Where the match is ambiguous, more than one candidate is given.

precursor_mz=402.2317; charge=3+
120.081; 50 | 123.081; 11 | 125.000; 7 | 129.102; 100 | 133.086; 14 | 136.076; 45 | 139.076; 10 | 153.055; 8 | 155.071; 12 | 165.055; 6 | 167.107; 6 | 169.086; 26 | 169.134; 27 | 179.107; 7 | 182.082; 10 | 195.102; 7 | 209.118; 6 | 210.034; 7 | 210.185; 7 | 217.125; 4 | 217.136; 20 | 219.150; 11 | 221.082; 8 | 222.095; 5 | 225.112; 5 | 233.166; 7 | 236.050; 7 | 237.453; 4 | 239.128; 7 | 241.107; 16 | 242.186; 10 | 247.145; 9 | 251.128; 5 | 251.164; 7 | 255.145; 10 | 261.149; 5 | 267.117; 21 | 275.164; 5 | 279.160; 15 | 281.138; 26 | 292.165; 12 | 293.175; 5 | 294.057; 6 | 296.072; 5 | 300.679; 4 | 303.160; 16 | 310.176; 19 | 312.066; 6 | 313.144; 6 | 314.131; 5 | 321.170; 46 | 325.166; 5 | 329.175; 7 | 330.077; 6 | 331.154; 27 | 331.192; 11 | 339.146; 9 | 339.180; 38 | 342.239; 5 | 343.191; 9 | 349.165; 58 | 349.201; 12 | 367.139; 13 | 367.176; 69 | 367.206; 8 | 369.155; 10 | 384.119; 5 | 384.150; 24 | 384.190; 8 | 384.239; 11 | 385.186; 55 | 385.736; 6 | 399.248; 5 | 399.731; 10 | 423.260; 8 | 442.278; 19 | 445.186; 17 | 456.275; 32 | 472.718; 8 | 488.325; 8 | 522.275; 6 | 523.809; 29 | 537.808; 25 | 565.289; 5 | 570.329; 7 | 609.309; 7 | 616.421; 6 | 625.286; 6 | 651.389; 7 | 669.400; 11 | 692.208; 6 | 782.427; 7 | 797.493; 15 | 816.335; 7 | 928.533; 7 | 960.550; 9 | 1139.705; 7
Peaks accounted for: imm. F 120.081 | imm. Y 136.076 | a2+ 217.136 | y2+ 310.176 | y6+ 797.493 | y2-H2O+ 292.165 | y5+ 669.400 | y1+ 182.082 | y7+ 960.550 | y3+ 423.260 | y4+ 570.329 | b6+ 782.427 | y6++ 399.248
Potential peptides: {"IMYKVFLKY": "90%"}
Precursor mass error: +0.6 ppm | Explained intensity: 16% | Cleavages seen: 7 of 8 | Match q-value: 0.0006 | Protein: AP-3 complex subunit delta-1 (AP3D1, O14617) | Position in protein: 169-177 | Measured neutral mass: 1203.673 Da | Order not shown by the fragments: I1-M2

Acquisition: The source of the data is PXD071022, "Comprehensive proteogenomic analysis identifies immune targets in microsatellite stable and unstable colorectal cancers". The origin of the sample is Homo sapiens. Sample conditions: material: primary tumor tissue (colon); clinical group: colorectal adenocarcinoma; extract: HLA class I peptides (W6/32 immunoprecipitation). Digestion: none; peptides measured without protease treatment. Acquired on Orbitrap Ascend.